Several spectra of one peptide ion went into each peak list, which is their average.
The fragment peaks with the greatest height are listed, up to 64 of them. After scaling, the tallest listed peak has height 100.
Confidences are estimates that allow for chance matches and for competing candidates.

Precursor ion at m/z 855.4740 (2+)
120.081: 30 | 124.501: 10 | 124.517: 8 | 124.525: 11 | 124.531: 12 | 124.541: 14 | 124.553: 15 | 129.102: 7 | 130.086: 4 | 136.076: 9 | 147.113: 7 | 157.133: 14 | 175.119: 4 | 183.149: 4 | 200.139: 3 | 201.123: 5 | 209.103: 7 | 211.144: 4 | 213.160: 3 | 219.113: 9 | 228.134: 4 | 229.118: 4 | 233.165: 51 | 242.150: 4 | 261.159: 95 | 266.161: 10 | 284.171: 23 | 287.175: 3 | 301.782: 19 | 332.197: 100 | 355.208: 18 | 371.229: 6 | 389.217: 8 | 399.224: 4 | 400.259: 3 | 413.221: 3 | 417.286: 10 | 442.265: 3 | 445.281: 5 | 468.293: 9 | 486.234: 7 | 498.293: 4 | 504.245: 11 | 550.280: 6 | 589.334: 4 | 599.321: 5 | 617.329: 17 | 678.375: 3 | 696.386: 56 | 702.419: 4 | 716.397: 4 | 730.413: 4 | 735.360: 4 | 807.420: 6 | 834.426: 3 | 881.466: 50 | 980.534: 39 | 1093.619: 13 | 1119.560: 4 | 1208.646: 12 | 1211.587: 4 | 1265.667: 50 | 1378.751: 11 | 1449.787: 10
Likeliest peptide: IFAIGDIVGQPMLAHK (0.99)
PTMs: none | Formula: C79H128N20O20S | Calculated mass: 1708.9334 Da | Share of listed intensity explained: 79% | Species: Escherichia coli
Fragment matches: 332.197 is b3; 261.159 is b2; 696.386 is y6; 233.165 is a2; 881.466 is y8; 1265.667 is y12; 980.534 is y9; 120.081 is imm F; 284.171 is y2; 355.208 is y3; 617.329 is b6; 1093.619 is y10; 1208.646 is y11; 1378.751 is y13; 417.286 is a4; 1449.787 is y14; 266.161 is y2-H2O; 468.293 is y4; 219.113 is internal-FA; 389.217 is internal-FAIG; 147.113 is y1; 209.103 is internal-AH; 129.102 is y1-H2O; 807.420 is y7-NH3; 550.280 is internal-PMLAH; 445.281 is b4; 201.123 is internal-DI-CO; 399.224 is internal-IGDI; 716.397 is y14-H2O^2; 730.413 is b7; 589.334 is a6; 242.150 is internal-AIG; 229.118 is internal-DI; 130.086 is y1-NH3; 702.419 is a7; 413.221 is internal-PMLA; 213.160 is internal-IV

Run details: Sample from Escherichia coli. Fragmented by HCD.